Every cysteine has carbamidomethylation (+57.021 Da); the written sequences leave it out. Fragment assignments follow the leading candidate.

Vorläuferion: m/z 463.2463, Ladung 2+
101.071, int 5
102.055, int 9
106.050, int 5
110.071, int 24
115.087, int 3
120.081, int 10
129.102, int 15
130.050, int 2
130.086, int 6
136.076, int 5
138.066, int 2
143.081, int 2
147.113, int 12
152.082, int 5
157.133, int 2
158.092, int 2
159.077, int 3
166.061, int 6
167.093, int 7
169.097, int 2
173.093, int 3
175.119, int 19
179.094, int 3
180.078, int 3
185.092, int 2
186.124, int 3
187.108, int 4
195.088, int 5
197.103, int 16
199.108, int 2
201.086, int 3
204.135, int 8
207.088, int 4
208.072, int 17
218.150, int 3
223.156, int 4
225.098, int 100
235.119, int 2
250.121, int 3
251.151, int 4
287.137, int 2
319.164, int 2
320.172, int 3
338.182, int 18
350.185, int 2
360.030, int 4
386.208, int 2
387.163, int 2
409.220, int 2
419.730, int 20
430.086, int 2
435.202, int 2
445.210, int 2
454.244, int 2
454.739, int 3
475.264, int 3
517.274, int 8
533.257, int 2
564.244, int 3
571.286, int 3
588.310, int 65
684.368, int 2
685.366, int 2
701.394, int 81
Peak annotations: 175.119: y1 +R, 517.274: y4 +NVE, 588.310: y5 +A, 701.394: y6 +I, 419.730: y7^2 +H, 225.098: b2 +SH, 338.182: b3 +I, 409.220: b4 +A, 158.092: y1-NH3, 287.137: y2-NH3, 386.208: y3-NH3, 571.286: y5-NH3, 684.368: y6-NH3, 207.088: b2-H2O, 320.172: b3-H2O, 197.103: a2, 454.244: prec-H2O^2, 223.156: int. HI-CO, 251.151: int. HI, 102.055: immonium E, 110.071: immonium H
Matches:
1) SHIANVER (99%)
Theoretical neutral mass: 924.4777 Da | Mass error: +0.3 ppm | Explained intensity: 68% | Cleavages seen: 5 of 7 | Observed mass: 924.478 Da | Order not fixed by the main ion series: N5-E7

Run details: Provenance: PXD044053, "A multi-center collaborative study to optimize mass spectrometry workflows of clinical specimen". Species of origin: Homo sapiens. Digestion was done with trypsin. Fragmentation method: HCD.